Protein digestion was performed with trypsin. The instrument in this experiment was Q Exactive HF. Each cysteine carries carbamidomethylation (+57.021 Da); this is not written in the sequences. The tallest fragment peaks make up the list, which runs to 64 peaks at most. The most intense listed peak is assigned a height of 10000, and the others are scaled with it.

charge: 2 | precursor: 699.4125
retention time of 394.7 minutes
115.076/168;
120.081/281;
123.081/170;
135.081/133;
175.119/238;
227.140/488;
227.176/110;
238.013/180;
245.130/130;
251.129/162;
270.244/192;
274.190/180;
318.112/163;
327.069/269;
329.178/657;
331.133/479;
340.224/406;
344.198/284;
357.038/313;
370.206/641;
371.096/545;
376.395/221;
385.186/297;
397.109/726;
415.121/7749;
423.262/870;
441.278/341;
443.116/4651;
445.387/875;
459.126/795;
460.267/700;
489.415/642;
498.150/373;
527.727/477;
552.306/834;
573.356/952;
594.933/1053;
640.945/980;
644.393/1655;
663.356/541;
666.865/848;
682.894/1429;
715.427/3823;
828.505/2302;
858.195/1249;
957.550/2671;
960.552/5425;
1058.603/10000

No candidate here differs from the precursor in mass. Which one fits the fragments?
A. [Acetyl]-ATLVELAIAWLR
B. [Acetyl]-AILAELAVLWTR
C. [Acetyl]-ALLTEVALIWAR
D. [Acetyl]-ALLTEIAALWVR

D ([Acetyl]-ALLTEIAALWVR). How many b and y ions does each candidate match? 1 for A, 4 for B, 7 for C and 12 for D.

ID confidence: 99%
Fragment matches: 175.119 is y1 | 274.190 is y2 | 460.267 is y3 | 573.356 is y4 | 644.393 is y5 | 715.427 is y6 | 828.505 is y7 | 957.550 is y8 | 1058.603 is y9 | 227.140 is b2 | 340.224 is b3 | 441.278 is b4 | 423.262 is b4-18 | 552.306 is b5-18 | 227.176 is int(LL)